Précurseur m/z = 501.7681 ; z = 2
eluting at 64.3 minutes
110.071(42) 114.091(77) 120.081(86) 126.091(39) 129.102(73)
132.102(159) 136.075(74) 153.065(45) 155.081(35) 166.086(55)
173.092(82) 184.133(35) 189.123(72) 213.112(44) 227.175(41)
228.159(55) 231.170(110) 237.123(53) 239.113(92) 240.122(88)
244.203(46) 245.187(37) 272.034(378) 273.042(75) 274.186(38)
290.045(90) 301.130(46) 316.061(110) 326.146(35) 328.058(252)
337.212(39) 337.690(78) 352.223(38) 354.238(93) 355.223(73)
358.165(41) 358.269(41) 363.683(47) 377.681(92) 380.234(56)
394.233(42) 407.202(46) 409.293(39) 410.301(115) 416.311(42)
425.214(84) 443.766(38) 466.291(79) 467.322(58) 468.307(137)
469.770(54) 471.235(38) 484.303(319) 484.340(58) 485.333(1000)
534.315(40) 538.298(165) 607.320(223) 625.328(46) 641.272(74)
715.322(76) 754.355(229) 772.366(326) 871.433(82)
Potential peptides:
  THSVLSM[Oxidation]VL (very high, 99%)
Formula: C43H75N11O14S; Theoretical neutral mass: 1001.5216 Da; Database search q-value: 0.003; Order taken from the database: T1-H2
Peak identities:
mz,ion
772.366,b7+
754.355,b7-H2O+
607.320,b6-H2O+
538.298,b5+
132.102,y1+
231.170,y2+
239.113,b2+
377.681,b7-H2O++
425.214,b4+
871.433,b8+
114.091,y1-H2O+
469.770,parent-CH4SO++
407.202,b4-H2O+
625.328,b6+
213.112,b4++
110.071,imm. H
326.146,b3+

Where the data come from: Sample: Homo sapiens. Experimental condition: extract: HLA-I bound peptides (immunoprecipitation). Undigested sample; no protease applied. Tandem mass spectra were obtained on Orbitrap Fusion Lumos by means of HCD fragmentation.